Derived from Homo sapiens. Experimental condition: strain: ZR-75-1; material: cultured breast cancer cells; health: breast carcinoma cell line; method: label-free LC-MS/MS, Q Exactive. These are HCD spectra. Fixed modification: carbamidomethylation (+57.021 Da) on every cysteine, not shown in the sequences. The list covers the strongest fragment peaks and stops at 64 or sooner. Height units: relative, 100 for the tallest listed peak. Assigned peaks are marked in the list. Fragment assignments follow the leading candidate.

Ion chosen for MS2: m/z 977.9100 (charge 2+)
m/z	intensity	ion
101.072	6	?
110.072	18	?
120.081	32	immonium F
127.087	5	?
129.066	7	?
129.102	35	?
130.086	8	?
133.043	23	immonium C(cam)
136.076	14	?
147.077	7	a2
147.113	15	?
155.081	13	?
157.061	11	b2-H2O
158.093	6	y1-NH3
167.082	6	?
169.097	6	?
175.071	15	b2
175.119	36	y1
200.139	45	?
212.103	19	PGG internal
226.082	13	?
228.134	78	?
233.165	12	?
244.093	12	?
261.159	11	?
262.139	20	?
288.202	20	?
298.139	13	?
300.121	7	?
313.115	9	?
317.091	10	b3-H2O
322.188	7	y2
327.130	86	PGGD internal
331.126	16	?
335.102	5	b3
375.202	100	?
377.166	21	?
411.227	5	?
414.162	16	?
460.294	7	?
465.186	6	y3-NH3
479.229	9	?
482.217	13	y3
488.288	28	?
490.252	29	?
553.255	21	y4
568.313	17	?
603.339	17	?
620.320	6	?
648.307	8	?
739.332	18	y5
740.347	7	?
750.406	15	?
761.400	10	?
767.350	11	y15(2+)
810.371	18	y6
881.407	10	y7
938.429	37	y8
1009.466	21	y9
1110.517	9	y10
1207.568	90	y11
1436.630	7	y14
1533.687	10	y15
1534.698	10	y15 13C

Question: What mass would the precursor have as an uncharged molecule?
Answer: 1953.805 Da. Working: subtract the proton mass 1.00728 from the m/z, then multiply by 2.

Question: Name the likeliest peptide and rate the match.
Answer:
1) SSCSPGGDPTAGAAWACFR: confident, 99%

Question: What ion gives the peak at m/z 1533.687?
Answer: m/z 1533.687: y15, the last 15 residues (PGGDPTAGAAWACFR), charge 1+.

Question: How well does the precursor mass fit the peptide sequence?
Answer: Error in ppm: -2.2 (calculated m/z 977.9122).